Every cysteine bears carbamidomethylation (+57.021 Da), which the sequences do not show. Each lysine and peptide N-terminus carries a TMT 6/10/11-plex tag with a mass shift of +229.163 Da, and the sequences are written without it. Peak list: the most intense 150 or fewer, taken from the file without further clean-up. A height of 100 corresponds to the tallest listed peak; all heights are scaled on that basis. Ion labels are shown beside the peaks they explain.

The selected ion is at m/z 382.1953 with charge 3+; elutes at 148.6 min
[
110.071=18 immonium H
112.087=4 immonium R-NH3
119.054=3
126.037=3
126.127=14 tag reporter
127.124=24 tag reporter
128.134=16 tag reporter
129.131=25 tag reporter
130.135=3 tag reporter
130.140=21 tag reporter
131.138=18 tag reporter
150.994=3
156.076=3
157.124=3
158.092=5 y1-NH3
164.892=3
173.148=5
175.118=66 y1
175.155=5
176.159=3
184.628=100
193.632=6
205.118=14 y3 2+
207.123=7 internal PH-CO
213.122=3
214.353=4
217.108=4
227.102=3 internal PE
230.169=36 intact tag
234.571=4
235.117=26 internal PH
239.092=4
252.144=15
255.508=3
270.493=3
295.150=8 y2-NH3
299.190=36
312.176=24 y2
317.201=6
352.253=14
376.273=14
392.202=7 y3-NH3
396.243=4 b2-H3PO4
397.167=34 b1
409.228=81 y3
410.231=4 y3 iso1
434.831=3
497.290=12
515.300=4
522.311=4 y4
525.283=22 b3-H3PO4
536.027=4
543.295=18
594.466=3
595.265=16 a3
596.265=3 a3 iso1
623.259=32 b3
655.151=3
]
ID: S[Phospho]PELPHR
ID confidence: high, 99%
Modified residues: phosphorylation on S1
Molecular formula: C44[13C]4H79N13[15N]O16P
Calculated mass: 1143.5641 Da
Mass error: +0.0 ppm
Precursor neutral mass: 1143.564 Da
Residues the ladder does not order: P2-E3

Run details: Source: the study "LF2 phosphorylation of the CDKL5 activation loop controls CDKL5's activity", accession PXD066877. Sample organism: Chlamydomonas reinhardtii. enzyme=trypsin. Fragmentation | HCD.